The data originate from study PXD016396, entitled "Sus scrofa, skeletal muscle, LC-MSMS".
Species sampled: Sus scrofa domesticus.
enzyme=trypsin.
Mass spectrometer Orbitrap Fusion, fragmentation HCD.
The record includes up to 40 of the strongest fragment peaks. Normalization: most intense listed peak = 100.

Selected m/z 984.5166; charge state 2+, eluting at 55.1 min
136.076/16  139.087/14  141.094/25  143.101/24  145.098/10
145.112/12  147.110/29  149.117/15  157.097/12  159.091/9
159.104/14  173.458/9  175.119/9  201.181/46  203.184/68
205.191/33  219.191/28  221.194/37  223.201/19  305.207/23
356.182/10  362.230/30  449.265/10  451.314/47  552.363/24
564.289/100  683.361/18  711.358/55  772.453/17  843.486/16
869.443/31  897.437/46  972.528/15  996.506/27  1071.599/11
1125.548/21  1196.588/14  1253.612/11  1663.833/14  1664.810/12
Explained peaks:
mz,ion
451.31,y(1) +K(+304.21)
552.36,y(2) +T
772.45,y(4) +GY
843.49,y(5) +A
972.53,y(6) +E
1071.60,y(7) +V
362.23,b(1) +(+304.21)-G
449.27,b(2) +S
564.29,b(3) +D
711.36,b(4) +F
897.44,b(5) +W
996.51,b(6) +V
1125.55,b(7) +E
1196.59,b(8) +A
1253.61,b(9) +G
683.36,a(4)
869.44,a(5)
136.08,immonium Y
159.09,immonium W
Sequences that fit:
1) (+304.21)-GSDFWVEAGYTK(+304.21) - high
Formula: C77[13C]14H134N20[15N]2O26 | Monoisotopic mass: 1967.0250 Da | Mass error: -3.2 ppm | Matched intensity: 53% | Cleavages seen: 11 of 11 | Observed mass: 1967.019 Da